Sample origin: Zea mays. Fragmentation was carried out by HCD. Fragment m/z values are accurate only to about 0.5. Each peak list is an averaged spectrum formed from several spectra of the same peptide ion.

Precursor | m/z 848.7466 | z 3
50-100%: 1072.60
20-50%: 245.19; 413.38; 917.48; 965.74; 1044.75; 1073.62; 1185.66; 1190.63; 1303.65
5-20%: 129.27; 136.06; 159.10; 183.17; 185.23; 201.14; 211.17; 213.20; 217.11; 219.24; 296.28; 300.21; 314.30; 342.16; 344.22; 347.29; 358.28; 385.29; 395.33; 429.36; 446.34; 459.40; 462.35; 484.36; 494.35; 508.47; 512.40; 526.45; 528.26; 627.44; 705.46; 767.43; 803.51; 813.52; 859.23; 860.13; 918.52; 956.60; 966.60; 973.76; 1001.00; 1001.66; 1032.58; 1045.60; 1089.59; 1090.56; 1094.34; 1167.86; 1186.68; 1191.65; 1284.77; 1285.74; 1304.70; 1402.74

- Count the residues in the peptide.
  Residues: 23.

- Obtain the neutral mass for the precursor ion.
  From (m/z − 1.00728) × 3 we get 2543.218 Da.

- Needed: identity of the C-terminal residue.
  Arginine, symbol R.

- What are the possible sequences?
  1. LPFVSAPDEWVLTGDPDKDDATR, probability 0.99

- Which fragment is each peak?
    159.10 immonium W
  183.17 a2
  211.17 b2
  347.29 y3
  358.28 b3
  459.40 y8++
  462.35 y4
  526.45 b5-H2O
  705.46 y6
  917.48 y8
  918.52 y8 iso1
  956.60 b9 or y17-H2O++
  965.74 y17++
  1001.00 y18++
  1032.58 y9
  1044.75 y19++
  1072.60 y10-NH3
  1073.62 y10-NH3 iso1
  1089.59 y10
  1090.56 y10 iso1
  1094.34 y20++
  1167.86 y21++
  1185.66 b22++
  1190.63 y11
  1191.65 y11 iso1
  1303.65 y12
  1304.70 y12 iso1
  1402.74 y13

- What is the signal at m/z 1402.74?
  The m/z 1402.74 peak is y13, meaning the last 13 residues (VLTGDPDKDDATR), charge 1+.